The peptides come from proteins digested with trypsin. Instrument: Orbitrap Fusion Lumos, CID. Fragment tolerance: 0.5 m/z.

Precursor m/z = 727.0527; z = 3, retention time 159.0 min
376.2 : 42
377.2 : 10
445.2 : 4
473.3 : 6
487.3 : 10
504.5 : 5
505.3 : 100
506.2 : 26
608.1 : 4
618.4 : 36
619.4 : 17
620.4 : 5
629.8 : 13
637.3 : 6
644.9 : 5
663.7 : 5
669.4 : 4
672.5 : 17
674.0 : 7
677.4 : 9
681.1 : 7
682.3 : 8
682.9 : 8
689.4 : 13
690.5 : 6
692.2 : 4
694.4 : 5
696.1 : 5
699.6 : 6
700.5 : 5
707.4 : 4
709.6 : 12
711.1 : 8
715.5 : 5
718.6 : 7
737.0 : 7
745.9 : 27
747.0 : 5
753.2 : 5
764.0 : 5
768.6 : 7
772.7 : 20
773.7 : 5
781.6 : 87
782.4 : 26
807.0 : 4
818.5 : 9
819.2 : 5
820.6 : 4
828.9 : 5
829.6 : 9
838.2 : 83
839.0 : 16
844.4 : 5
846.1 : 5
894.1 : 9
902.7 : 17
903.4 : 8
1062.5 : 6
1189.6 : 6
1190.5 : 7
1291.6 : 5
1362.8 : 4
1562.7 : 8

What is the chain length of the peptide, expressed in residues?
Its length is 19 residues.

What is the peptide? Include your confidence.
VLLFSDGNSQGATAEAIEK(+229.16), confident

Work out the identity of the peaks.
376.2 is y1 +K(+229.16); 505.3 is y2 +E; 618.4 is y3 +I; 689.4 is y4 +A; 818.5 is y5 +E; 753.2 is y13(2+); 473.3 is b4; 1189.6 is b12; 745.9 is b15(2+) +TAE; 781.6 is b16(2+) +A; 838.2 is b17(2+) +I; 902.7 is b18(2+) +E; 487.3 is y2-H2O; 828.9 is b17-H2O(2+); 377.2 is y1 13C; 506.2 is y2 13C; 619.4 is y3 13C; 690.5 is y4 13C